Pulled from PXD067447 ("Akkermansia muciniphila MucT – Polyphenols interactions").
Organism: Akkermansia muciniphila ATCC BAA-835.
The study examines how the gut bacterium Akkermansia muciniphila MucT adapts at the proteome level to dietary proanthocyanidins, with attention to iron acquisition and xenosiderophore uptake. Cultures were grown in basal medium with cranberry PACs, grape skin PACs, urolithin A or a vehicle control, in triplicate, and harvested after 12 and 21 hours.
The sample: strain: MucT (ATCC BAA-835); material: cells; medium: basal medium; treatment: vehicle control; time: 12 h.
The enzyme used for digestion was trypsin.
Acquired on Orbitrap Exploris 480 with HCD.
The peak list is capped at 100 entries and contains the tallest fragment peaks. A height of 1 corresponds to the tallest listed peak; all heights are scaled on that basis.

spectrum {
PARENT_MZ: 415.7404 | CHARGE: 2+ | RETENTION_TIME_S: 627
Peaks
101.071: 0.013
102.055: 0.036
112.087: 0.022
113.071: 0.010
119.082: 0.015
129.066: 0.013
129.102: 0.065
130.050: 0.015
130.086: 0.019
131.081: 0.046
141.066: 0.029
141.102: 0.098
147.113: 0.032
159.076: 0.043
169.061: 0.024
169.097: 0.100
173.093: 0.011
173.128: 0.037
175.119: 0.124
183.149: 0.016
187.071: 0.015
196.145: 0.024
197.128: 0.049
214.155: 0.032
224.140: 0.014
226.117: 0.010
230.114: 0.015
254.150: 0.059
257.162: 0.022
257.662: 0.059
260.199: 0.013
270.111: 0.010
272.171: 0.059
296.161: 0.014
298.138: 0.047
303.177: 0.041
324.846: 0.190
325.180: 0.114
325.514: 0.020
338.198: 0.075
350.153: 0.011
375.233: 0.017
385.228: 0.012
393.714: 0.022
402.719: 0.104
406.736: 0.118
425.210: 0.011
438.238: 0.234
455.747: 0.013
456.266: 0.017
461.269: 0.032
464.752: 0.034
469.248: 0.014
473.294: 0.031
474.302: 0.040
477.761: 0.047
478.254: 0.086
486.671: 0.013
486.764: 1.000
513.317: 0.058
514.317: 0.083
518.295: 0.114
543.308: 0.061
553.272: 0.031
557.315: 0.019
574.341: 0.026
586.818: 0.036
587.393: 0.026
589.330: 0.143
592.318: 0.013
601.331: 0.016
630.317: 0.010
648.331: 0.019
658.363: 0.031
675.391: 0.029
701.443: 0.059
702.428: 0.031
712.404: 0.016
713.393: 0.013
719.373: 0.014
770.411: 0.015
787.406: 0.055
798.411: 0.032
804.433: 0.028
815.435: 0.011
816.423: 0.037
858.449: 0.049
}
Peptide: QLAGGGSLK
Certainty: 90%
Alternative assignments: none in contention
Mods: none; Monoisotopic mass: 829.4658 Da; Explained intensity: 15%; Cleavages seen: 6 of 8; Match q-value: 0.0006; From protein: Vitamin B12-dependent ribonucleotide reductase (Amuc_1970, B2UNR7); Protein's organism: Akkermansia muciniphila; Measured neutral mass: 829.466 Da; Residues whose order the peaks leave open: G5-S7
Assignments: 147.113 y1; 260.199 y2; 461.269 y5; 518.295 y6; 589.330 y7; 702.428 y8; 129.102 y1-H2O; 130.086 y1-NH3; 224.140 b2-H2O; 296.161 b3-NH3; 553.272 b7-H2O; 101.071 a1; 214.155 a2; 406.736 parent-H2O++